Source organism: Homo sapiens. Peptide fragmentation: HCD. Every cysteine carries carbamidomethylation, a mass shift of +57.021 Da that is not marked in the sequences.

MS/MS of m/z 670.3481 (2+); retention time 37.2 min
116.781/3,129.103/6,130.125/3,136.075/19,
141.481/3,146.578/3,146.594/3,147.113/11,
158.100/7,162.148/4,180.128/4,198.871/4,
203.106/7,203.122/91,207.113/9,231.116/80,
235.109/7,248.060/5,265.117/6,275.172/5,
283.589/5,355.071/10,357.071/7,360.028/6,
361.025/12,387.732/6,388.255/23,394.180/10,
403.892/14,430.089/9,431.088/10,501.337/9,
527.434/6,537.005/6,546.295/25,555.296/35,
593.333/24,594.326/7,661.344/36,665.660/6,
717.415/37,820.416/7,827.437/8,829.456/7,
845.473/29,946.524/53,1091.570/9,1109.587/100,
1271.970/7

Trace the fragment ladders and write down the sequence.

The precursor appears at m/z 670.3481 with charge 2+; its neutral mass is 1338.682 Da.

y series, read from the C-terminus, beginning at water plus a proton (19.018):
y1 147.113: +128.095 = K
y2 275.172: +128.059 = Q
y3 388.255: +113.083 = L/I
y4 501.337: +113.082 = L/I
y6 717.415: +216.078 = possibly D + T, or E + S (order not shown)
y7 845.473: +128.058 = Q
y8 946.524: +101.051 = T
y9 1109.587: +163.063 = Y
From the last y ion to the intact peptide (MH+): 230.10 = possibly E + T, or M + V (order not shown)

b ladder, starting at 1.007 for a proton, read from the N-terminus:
b2 231.116: +230.109 = possibly E + T, or M + V (order not shown)
b3 394.180: +163.064 = Y

From these steps alone: (230.109 Da)YTQ(216.078 Da)LLQK. Each L may be isoleucine.

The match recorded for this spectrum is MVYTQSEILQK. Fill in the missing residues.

- MV: calculated 230.109, observed 230.109
- SE: calculated 216.075, observed 216.078
Calculated mass 1338.685 Da; observed 1338.682 Da.

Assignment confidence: near certain, 99%
Marked peaks: y1-H2O (129.103), Imm-Y (136.075), y1 (147.113), a2 (203.122), b2 (231.116), int. YT (265.117), y2 (275.172), y3 (388.255), b3 (394.180), y4 (501.337), y9-H2O^2 (546.295), y9^2 (555.296), precursor-H2O^2 (661.344), y6 (717.415), y7 (845.473), y8 (946.524), y9-H2O (1091.570), y9 (1109.587)